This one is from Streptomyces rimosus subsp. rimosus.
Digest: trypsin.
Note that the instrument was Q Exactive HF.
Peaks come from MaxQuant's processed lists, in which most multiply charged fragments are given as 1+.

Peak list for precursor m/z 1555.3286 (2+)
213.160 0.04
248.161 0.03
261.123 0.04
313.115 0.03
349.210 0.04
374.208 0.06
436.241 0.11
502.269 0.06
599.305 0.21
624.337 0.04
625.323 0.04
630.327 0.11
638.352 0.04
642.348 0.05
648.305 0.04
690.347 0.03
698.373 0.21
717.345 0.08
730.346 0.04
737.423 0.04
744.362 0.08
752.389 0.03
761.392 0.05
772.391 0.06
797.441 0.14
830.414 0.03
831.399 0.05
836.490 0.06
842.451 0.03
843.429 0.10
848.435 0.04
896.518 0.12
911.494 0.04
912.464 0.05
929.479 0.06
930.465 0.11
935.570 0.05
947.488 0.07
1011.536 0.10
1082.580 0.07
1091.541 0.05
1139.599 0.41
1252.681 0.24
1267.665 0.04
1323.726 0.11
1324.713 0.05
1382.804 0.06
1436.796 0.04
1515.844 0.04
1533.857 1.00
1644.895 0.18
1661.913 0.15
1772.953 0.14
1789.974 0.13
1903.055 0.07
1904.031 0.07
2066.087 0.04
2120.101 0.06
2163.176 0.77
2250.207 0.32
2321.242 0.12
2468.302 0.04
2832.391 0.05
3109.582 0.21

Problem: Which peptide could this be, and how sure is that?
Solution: LVVDNTFASPYLQQPLALGADVVVYSTTK [confident]

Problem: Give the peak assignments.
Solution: y15 at 1533.857, y20 at 2163.176, y11 at 1139.599, y21 at 2250.207, y12 at 1252.681, y5 at 599.305, y6 at 698.373, y16-NH3 at 1644.895, y16 at 1661.913, y17-NH3 at 1772.953, y7 at 797.441, y17 at 1789.974, y8 at 896.518, y22 at 2321.242, b9-NH3 at 930.465, y4 at 436.241, internal PYLQQ at 630.327, y13 at 1323.726, y9 at 1011.536, b8-NH3 at 843.429, b9 at 947.488, y10 at 1082.580, y18 at 1903.055, internal PYLQ at 502.269, b7-NH3 at 772.391, b9-H2O at 929.479, internal PYL at 374.208, b6 at 642.348, b2 at 213.160, y3 at 349.210, b6-H2O at 624.337, y15-H2O at 1515.844, y14 at 1436.796, b6-NH3 at 625.323, y23 at 2468.302, internal PY at 261.123, y2 at 248.161

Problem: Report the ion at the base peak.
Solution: It is y15 at m/z 1533.857: the last 15 residues (PLALGADVVVYSTTK), charge 1+.